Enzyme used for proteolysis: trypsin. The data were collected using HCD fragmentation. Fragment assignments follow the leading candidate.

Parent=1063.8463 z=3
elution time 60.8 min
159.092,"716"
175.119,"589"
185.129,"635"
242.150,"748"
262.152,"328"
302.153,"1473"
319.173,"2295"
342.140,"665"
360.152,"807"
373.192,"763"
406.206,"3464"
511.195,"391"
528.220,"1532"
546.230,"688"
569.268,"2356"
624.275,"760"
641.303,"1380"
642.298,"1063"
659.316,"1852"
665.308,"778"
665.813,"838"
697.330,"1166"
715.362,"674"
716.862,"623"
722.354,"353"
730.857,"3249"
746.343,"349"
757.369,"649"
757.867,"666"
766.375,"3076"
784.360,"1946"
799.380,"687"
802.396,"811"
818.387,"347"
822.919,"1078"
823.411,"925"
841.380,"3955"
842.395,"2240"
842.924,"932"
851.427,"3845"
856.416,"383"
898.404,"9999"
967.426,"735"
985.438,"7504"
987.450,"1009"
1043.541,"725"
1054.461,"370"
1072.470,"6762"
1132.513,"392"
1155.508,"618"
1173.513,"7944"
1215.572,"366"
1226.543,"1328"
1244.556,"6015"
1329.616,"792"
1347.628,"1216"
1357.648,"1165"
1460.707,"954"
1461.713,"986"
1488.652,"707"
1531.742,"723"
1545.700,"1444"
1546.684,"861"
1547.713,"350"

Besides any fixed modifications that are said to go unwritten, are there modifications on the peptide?
No modification to report.

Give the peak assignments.
y1+ = 175.119, y2+ = 262.152, y3+ = 319.173, y4+ = 406.206, y5+ = 569.268, y6+ = 697.330, y7+ = 784.360, y8+ = 841.380, y9+ = 898.404, y10+ = 985.438, y11+ = 1072.470, y12+ = 1173.513, y13+ = 1244.556, y14+ = 1357.648, y16+ = 1545.700, b4+ = 360.152, b5+ = 546.230, b6+ = 659.316, b7+ = 746.343, b13+ = 1347.628, b14+ = 1460.707, b15+ = 1531.742, y10-H2O+ = 967.426, y11-H2O+ = 1054.461, y12-H2O+ = 1155.508, y13-H2O+ = 1226.543, y18-H2O++ = 856.416, b4-H2O+ = 342.140, b5-H2O+ = 528.220, b6-H2O+ = 641.303, b6-NH3+ = 642.298, b8-H2O+ = 799.380, b12-H2O+ = 1215.572, b13-H2O+ = 1329.616, int(IA) = 185.129, int(AIG) = 242.150, int(IGM) = 302.153, int(AIGM) = 373.192, immonium W = 159.092, b14+ iso1 = 1461.713

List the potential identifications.
* SNGTWLSASDLTNIAIGMLATSSGGSQYSGSR - confident, 99%

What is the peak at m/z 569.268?
Peak m/z 569.268 -> y5+: the last 5 residues (YSGSR), charge 1+.

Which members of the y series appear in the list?
y1, y2, y3, y4, y5, y6, y7, y8, y9, y10, y11, y12, y13, y14 and y16.

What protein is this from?
Transcription factor Dp family member 3 (TFDP3, Q5H9I0), residues 348 to 379.